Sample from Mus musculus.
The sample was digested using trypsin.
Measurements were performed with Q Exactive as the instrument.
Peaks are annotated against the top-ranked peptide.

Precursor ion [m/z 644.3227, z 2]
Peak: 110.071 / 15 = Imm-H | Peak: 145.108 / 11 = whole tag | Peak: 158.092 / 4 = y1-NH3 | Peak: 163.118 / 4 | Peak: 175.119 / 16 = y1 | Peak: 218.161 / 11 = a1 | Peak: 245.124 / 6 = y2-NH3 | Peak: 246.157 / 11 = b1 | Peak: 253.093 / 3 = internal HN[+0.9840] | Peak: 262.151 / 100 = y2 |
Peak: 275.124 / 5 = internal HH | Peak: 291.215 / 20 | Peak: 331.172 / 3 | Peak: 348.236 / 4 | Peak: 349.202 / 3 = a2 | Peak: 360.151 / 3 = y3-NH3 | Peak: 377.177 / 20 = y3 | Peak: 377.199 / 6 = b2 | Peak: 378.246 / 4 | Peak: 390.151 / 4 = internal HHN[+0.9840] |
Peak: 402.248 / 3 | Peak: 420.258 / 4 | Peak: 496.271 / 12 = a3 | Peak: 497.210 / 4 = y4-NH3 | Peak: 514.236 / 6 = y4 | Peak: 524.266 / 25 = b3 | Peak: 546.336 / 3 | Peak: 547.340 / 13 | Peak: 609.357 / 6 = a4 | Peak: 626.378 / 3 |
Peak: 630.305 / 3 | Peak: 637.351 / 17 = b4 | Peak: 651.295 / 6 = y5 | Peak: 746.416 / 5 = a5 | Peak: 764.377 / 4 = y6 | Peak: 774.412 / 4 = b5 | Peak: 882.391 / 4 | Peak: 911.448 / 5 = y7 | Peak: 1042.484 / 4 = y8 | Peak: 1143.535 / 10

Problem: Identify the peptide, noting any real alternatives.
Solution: {"[+144.1021]-TMFLHHN[+0.9840]SR": 0.99}